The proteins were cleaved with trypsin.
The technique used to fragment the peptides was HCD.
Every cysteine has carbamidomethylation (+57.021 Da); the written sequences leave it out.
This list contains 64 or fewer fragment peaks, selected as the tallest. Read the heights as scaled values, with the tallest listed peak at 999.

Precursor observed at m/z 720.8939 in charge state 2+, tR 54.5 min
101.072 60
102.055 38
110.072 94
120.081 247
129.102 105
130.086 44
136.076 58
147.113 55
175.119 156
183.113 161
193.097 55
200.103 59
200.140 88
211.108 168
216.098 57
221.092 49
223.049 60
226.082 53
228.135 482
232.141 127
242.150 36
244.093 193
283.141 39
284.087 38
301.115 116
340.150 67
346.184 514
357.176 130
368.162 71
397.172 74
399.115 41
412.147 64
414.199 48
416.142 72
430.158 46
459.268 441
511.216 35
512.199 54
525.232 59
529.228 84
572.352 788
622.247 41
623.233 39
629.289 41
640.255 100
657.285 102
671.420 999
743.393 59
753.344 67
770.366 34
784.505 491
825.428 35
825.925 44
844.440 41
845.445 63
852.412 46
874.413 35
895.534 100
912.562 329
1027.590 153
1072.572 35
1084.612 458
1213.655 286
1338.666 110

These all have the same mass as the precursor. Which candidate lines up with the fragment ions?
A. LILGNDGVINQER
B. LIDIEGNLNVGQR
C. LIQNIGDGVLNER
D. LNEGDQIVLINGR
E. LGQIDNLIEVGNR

D

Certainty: almost certain
Peak identities:
101.07 imm Q
102.06 imm E
175.12 y1
200.14 a2
211.11 b2-NH3
216.10 int(NE-CO)
226.08 int(NE-H2O)
228.14 b2
232.14 y2
242.15 int(QI)
244.09 int(NE)
301.12 int(NEG)
340.15 b3-NH3
346.18 y3
357.18 b3
397.17 b4-NH3
414.20 b4
416.14 int(NEGD)
430.16 int(EGDQ)
459.27 y4
511.22 b5-H2O
512.20 b5-NH3
529.23 b5
572.35 y5
629.29 a6
640.26 b6-NH3
657.29 b6
671.42 y6
753.34 b7-NH3
770.37 b7
784.51 y7
852.41 b8-NH3
895.53 y8-NH3
912.56 y8
1027.59 y9
1084.61 y10
1213.66 y11